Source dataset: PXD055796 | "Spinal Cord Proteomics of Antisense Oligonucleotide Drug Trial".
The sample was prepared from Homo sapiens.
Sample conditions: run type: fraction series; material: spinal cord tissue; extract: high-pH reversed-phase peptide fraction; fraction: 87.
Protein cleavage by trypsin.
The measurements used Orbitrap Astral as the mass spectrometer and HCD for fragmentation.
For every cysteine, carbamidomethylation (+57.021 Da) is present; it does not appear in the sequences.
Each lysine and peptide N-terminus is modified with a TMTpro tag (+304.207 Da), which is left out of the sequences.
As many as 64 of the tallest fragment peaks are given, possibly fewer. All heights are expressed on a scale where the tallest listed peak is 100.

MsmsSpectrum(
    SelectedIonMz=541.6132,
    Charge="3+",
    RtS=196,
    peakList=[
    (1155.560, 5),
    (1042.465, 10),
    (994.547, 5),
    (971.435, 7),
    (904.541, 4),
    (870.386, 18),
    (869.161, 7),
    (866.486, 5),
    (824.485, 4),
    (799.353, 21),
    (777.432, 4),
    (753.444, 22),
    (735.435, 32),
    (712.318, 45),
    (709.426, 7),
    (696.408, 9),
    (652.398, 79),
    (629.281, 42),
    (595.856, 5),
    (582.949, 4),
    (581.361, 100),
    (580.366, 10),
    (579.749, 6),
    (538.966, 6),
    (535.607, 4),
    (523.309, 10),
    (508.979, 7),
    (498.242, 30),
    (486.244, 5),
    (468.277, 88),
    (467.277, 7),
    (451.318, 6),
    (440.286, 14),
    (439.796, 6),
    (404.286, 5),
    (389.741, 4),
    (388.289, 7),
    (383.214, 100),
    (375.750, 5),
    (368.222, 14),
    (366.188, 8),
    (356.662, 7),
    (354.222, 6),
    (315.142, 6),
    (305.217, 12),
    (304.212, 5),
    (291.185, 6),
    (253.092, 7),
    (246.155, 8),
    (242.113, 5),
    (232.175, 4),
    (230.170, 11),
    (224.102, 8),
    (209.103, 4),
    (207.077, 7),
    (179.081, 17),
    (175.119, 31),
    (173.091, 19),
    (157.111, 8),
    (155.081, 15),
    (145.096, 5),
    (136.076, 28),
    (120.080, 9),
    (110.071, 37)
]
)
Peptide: YLATAST[-18.0106]MDHAR
Assignment confidence: 90%
Other possibilities: none
PTMs: dehydration on T7; Formula: C64[13C]7H112N18[15N]2O21S; Calculated mass: 1621.8207 Da; Mass error: -1.8 ppm; Intensity explained: 78%; Backbone bonds with an ion: 11 of 11; Neutral mass: 1621.818 Da; Order not fixed by the main ion series: none
Assigned peaks: 110.07 [immonium H] | 136.08 [immonium Y] | 145.10 [internal AT-CO] | 155.08 [internal AT-H2O] | 173.09 [internal AT] | 175.12 [y1] | 209.10 [internal HA] | 224.10 [internal AST[-18.0106]-H2O] | 242.11 [internal AST[-18.0106]] | 246.16 [y2] | 253.09 [internal DH] | 315.14 [y5(2+)] | 356.66 [y6(2+)] | 366.19 [y3-NH3] | 383.21 [y3] | 440.29 [a1] | 468.28 [b1] | 498.24 [y4] | 535.61 [parent-H2O(3+)] | 581.36 [b2] | 629.28 [y5] | 652.40 [b3] | 712.32 [y6] | 735.44 [b4-H2O] | 753.44 [b4] | 799.35 [y7] | 824.49 [b5] | 870.39 [y8] | 971.44 [y9] | 994.55 [b7] | 1042.47 [y10] | 1155.56 [y11]